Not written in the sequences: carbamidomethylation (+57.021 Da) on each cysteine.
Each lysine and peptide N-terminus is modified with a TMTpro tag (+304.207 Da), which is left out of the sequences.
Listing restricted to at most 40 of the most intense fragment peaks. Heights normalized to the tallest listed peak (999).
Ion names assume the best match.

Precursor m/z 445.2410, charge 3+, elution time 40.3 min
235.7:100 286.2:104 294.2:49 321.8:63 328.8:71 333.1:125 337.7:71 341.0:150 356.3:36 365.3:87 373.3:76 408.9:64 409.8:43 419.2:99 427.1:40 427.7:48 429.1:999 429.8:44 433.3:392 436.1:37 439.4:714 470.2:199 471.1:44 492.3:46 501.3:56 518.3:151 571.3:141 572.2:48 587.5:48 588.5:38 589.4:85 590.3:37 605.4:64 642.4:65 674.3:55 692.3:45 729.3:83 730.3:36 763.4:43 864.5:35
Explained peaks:
y3: 333.1
y4: 470.2
y4++: 235.7
y5: 571.3
y5++: 286.2
y6: 642.4
y6++: 321.8
y7: 729.3
y7++: 365.3
y8++: 408.9
b1: 419.2
b2: 518.3
b3: 605.4
b4: 692.3
b5: 763.4
b6: 864.5
b4-H2O: 674.3
b5-H2O++: 373.3
b7-H2O++: 492.3
prec-H2O+++: 439.4
y4 M+1: 471.1
y5 M+1: 572.2
y7 M+1: 730.3
Candidate sequences:
- NVSSATHSAR: 99%
Modifications: only the fixed ones; Calculated mass: 1332.7071 Da; Organism: Homo sapiens; Order not shown by the fragments: S8-R10

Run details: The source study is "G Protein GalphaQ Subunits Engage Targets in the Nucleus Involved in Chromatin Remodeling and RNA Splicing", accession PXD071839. Source species: Homo sapiens. Conditions of this sample: strain: HEK293A; material: cells; extract: streptavidin pulldown of biotinylated proteins; multiplexed conditions: Galphaq(Q209L)-TurboID, Galphaq(wild type)-TurboID, TurboID-CaaX control. The proteins underwent trypsin digestion. MS2 spectra: CID, acquired on Orbitrap Fusion. The fragment scans are low resolution (about ±0.5 m/z).